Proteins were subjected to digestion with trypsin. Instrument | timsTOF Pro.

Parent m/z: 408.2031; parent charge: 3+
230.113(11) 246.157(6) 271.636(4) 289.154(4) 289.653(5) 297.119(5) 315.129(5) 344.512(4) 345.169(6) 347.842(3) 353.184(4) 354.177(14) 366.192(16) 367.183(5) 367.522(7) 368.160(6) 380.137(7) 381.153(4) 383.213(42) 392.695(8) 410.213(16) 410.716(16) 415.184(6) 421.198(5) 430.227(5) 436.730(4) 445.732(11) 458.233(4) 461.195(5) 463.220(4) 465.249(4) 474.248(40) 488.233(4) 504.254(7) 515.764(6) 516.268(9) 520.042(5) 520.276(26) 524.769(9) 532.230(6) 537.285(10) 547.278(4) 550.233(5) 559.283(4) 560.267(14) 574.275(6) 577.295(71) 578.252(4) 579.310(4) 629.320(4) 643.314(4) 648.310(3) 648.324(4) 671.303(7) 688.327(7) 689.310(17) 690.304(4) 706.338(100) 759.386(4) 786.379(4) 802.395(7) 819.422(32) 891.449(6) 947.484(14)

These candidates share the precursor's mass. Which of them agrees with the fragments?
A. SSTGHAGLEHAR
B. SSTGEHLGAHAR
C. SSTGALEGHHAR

(C)
Totals of matched b and y ions: 6 for A, 6 for B and 12 for C.

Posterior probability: 0.99
Peak assignments:
internal TGA: 230.113
y2: 246.157
y5(2+): 289.154
b4-H2O: 315.129
y3-NH3: 366.192
y3: 383.213
y7(2+): 410.213
y7(2+) M+1: 410.716
y8-H2O(2+): 436.730
y8(2+): 445.732
y9(2+): 474.248
y10-H2O(2+): 515.764
y4: 520.276
y10(2+): 524.769
y11-H2O(2+): 559.283
y5-NH3: 560.267
y5: 577.295
y6-H2O: 688.327
y6-NH3: 689.310
y6: 706.338
y7-NH3: 802.395
y7: 819.422
y9: 947.484